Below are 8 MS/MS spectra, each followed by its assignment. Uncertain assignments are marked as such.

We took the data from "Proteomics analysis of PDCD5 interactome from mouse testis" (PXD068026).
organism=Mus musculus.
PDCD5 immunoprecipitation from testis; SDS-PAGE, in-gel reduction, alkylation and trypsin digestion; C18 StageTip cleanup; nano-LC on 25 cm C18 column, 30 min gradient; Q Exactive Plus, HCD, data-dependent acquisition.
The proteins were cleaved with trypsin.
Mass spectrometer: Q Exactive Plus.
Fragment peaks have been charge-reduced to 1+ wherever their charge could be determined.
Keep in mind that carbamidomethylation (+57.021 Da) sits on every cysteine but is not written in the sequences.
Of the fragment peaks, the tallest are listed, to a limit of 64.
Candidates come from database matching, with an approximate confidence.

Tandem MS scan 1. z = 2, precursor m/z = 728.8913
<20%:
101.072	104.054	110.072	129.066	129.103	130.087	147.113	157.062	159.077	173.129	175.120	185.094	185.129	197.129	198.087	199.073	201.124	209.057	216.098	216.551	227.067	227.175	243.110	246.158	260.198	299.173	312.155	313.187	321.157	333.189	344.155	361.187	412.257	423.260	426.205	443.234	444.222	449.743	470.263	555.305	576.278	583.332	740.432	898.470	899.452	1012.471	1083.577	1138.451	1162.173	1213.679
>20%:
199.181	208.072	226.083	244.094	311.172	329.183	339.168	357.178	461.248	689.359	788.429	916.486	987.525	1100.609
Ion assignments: 175.120 y1+, 246.158 y2+, 333.189 y3+, 461.248 y4+, 576.278 y5+, 689.359 y6+, 788.429 y7+, 916.486 y8+, 987.525 y9+, 1100.609 y10+, 157.062 b1+, 244.094 b2+, 357.178 b3+, 470.263 b4+, 443.234 y4-H2O+, 444.222 y4-NH3+, 898.470 y8-H2O+, 449.743 y8-H2O++, 1083.577 y10-NH3+, 226.083 b2-H2O+, 227.067 b2-NH3+, 339.168 b3-H2O+, 129.066 a1+, 216.098 a2+, 329.183 a3+, 159.077 int SA, 173.129 int SI-CO, 185.129 int LA, 199.181 int IL-CO, 201.124 int SI, 227.175 int IL, 299.173 int AQV, 313.187 int LAQ, 412.257 int LAQV, 101.072 Q immonium
Candidate: (+42.01)-NSILAQVLDQSAR
Match confidence: 0.90
Precursor neutral mass: 1455.768 Da

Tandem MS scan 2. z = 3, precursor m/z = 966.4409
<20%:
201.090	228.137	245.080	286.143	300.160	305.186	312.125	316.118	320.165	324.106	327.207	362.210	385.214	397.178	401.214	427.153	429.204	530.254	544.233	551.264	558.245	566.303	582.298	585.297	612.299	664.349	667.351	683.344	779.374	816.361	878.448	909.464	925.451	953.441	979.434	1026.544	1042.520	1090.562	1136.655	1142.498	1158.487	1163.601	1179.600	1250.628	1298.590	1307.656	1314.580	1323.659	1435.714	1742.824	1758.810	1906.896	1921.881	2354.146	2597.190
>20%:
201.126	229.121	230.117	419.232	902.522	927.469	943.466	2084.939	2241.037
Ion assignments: no assignments
Candidate: unknown
Precursor neutral mass: 2896.301 Da

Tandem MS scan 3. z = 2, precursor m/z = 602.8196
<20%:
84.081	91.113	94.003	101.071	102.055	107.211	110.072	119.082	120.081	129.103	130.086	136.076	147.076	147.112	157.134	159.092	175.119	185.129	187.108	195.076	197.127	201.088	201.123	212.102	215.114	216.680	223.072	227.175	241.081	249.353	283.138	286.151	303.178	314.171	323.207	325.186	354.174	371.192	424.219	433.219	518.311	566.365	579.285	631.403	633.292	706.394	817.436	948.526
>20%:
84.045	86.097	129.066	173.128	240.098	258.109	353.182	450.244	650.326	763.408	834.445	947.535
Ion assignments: no assignments
Candidate: no reliable match
Precursor neutral mass: 1203.625 Da

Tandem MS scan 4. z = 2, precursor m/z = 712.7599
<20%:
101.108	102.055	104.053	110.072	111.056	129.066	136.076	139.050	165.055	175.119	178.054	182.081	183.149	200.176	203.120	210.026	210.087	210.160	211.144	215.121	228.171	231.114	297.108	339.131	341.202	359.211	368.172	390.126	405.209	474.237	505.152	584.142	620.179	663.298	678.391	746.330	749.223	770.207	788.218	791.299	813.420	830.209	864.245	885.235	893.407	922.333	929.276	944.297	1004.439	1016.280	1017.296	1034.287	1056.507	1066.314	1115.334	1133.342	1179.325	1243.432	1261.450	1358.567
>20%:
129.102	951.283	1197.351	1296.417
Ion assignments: 182.081 y1+, 390.126 y3+, 505.152 y4+, 620.179 y5+, 749.223 y6+, 864.245 y7+, 951.283 y8+, 1066.314 y9+, 1197.351 y10+, 1296.417 y11+, 228.171 b2+, 359.211 b3+, 474.237 b4+, 1243.432 b11+, 1179.325 y10-H2O+, 210.160 b2-H2O+, 211.144 b2-NH3+, 341.202 b3-H2O+, 101.108 a1+, 200.176 a2+, 203.120 int VM-CO, 231.114 int VM, 102.055 E immonium, 104.053 M immonium, 136.076 Y immonium
Candidate: KVMDSDEDDADY plus a sodium ion in place of a proton (+21.982 Da), site not determined
Match confidence: 0.90
Precursor neutral mass: 1423.505 Da

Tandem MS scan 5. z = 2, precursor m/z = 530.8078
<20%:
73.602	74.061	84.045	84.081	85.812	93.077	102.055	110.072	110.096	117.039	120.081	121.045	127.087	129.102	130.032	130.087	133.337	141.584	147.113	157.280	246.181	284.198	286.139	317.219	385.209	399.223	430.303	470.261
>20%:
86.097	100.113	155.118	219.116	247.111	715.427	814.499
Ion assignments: 147.113 y1+, 246.181 y2+, 317.219 y3+, 430.303 y4+, 715.427 y7+, 814.499 y8+, 247.111 b2+, 129.102 y1-H2O+, 130.087 y1-NH3+, 219.116 a2+, 284.198 int AVL, 286.139 int VDA, 385.209 int VVDA, 399.223 int DAVL, 84.081 K-NH3 immonium, 86.097 L/I immonium
Candidate: M(+15.99)VVDAVLAVK
Match confidence: 0.99
Precursor neutral mass: 1059.601 Da
Peptide ends: one end was not made by the enzyme

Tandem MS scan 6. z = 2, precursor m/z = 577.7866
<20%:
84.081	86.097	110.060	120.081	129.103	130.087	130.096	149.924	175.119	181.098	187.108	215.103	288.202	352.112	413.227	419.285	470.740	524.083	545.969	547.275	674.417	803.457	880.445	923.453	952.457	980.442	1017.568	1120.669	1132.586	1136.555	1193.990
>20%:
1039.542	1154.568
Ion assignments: 175.119 y1+, 288.202 y2+, 674.417 y6+, 803.457 y7+, 470.740 y8++, 1039.542 y9+, 215.103 b2+, 352.112 b3+, 980.442 b9+, 923.453 y8-NH3+, 187.108 a2+, 952.457 a9+, 1154.568 p+, 86.097 L/I immonium
Candidate: DVDEVSSLLR with a sodium ion in place of a proton (+21.982 Da) (unlocalised)
Match confidence: 0.90
Precursor neutral mass: 1153.559 Da

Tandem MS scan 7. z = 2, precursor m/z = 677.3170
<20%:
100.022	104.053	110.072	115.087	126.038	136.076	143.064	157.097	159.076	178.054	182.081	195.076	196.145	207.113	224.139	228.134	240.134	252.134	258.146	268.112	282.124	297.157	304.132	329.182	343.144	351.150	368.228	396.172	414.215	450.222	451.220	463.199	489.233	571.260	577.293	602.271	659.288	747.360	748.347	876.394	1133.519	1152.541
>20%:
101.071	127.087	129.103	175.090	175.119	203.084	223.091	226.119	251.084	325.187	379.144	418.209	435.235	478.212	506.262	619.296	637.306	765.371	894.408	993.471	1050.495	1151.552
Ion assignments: 175.119 y1+, 435.235 y3+, 637.306 y4+, 765.371 y5+, 894.408 y6+, 993.471 y7+, 1050.495 y8+, 1151.552 y9+, 203.084 b2+, 304.132 b3+, 418.209 y3-NH3+, 619.296 y4-H2O+, 748.347 y5-NH3+, 876.394 y6-H2O+, 1133.519 y9-H2O+, 343.144 b4-H2O+, 571.260 b6-H2O+, 175.090 a2+, 129.103 int GV-CO, 157.097 int GV, 159.076 int TG, 240.134 int TGV-H2O, 258.146 int TGV, 463.199 int W(+15.99)PY, 101.071 Q immonium, 104.053 M immonium, 136.076 Y immonium
Candidate: AMTGVEQW(+15.99)PYR
Match confidence: 0.75
Precursor neutral mass: 1352.619 Da

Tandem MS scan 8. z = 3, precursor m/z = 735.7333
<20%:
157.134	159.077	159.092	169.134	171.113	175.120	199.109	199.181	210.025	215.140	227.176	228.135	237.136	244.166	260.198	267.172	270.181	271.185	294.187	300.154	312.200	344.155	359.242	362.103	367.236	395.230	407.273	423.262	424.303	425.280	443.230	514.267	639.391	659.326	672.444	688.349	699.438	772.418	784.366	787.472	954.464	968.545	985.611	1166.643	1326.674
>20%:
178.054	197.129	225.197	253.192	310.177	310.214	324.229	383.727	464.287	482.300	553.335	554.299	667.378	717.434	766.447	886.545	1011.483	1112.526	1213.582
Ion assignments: 260.198 y2+, 423.262 y3+, 554.299 y4+, 784.366 y6+, 954.464 y8+, 1011.483 y9+, 1112.526 y10+, 1213.582 y11+, 1326.674 y12+, 253.192 b2+, 324.229 b3+, 425.280 b4+, 482.300 b5+, 553.335 b6+, 667.378 b7+, 766.447 b8+, 464.287 b5-H2O+, 225.197 a2+, 159.077 int TG, 171.113 int GI, 197.129 int LT-H2O, 199.181 int IL-CO, 215.140 int LT, 227.176 int IL, 228.135 int GGI, 344.155 int TGAN, 362.103 int DDM
Candidate: (+26.02)-ILATGANVILTTGGIDDMYLK
Match confidence: 0.90
Precursor neutral mass: 2204.178 Da